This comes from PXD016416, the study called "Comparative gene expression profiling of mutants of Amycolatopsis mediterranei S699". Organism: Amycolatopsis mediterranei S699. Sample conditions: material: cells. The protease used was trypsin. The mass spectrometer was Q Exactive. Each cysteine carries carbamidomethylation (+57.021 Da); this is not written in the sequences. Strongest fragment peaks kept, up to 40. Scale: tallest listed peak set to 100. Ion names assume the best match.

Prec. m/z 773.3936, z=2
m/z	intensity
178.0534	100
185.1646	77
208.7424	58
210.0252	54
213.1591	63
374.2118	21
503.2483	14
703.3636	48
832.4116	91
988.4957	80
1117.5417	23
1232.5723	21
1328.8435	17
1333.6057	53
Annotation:
  374.2118 y(4)
  503.2483 y(5) +E
  703.3636 y(7) +TV
  832.4116 y(8) +E
  988.4957 y(10) +GV
  1117.5417 y(11) +E
  1232.5723 y(12) +D
  1333.6057 y(13) +T
  213.1591 b(2) +LV
  185.1646 a(2)
Peptide matches: {"LVTDEGVETVEAAGR": "99%"}
Modified residues: none
Monoisotopic mass: 1544.7682 Da
Mass error: +2.9 ppm
Cleavages seen: 8 of 14
Taxon: Amycolatopsis mediterranei
Order not fixed by the main ion series: L1-V2, G6-V7, T9-V10, A12-R15